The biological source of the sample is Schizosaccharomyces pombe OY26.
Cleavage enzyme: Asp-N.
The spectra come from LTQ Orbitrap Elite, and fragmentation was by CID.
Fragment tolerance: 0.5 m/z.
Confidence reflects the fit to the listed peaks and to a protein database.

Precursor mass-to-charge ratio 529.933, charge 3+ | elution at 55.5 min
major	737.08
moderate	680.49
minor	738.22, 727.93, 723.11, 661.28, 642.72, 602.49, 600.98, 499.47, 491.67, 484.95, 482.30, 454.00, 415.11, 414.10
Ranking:
1. DKDAKVGSATAEEGIP - 60%
Marked peaks: 454.00 b14+++, 680.49 b14++, 737.08 y15++ or b15++